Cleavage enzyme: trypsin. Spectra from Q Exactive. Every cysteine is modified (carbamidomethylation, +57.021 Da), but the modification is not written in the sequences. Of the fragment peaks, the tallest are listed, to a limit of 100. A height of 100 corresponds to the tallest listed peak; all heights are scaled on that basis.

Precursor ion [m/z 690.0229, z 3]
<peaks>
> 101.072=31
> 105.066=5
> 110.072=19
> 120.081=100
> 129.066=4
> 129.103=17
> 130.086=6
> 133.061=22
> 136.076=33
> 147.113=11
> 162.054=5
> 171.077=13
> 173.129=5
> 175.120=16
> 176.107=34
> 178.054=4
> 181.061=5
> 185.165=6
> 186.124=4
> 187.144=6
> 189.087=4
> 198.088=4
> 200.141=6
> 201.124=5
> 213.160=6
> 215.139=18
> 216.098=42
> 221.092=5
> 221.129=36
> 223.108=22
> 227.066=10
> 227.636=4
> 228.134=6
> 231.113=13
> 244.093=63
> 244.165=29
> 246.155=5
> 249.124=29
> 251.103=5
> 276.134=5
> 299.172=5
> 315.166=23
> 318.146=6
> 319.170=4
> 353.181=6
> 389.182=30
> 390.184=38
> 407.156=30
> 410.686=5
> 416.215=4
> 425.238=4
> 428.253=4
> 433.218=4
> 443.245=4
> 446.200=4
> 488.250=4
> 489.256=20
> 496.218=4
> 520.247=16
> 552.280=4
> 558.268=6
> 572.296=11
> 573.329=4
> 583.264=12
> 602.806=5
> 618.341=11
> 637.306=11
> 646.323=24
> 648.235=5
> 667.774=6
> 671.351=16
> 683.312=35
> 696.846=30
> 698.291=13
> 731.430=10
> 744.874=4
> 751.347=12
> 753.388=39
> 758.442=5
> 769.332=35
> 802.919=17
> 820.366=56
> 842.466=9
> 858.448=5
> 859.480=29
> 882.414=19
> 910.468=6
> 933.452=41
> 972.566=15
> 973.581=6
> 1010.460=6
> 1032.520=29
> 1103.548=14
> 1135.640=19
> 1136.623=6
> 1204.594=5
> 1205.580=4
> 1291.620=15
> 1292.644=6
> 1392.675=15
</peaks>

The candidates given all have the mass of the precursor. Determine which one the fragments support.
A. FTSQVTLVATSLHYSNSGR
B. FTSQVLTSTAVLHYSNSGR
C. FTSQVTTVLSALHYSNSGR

FTSQVLTSTAVLHYSNSGR, listed as B.

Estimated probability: 99%
Interpreted peaks: {"175.120": "y1", "319.170": "y3", "433.218": "y4", "520.247": "y5", "683.312": "y6", "820.366": "y7", "410.686": "y7^2", "933.452": "y8", "1032.520": "y9", "1103.548": "y10", "552.280": "y10^2", "1204.594": "y11", "602.806": "y11^2", "1291.620": "y12", "646.323": "y12^2", "1392.675": "y13", "696.846": "y13^2", "753.388": "y14^2", "802.919": "y15^2", "910.468": "y17^2", "249.124": "b2", "637.306": "y12-H2O^2", "744.874": "y14-NH3^2", "858.448": "y16-NH3^2", "231.113": "b2-H2O", "318.146": "b3-H2O", "446.200": "b4-H2O", "221.129": "a2", "171.077": "internal TS-H2O", "185.165": "internal VL-CO", "187.144": "internal LT-CO", "189.087": "internal TS", "198.088": "internal SQ-H2O", "200.141": "internal QV-CO", "213.160": "internal VL", "215.139": "internal LT", "216.098": "internal SQ", "223.108": "internal YS-CO", "228.134": "internal QV", "251.103": "internal YS", "315.166": "internal SQV", "416.215": "internal TSQV", "101.072": "Q immonium", "110.072": "H immonium", "120.081": "F immonium", "136.076": "Y immonium"}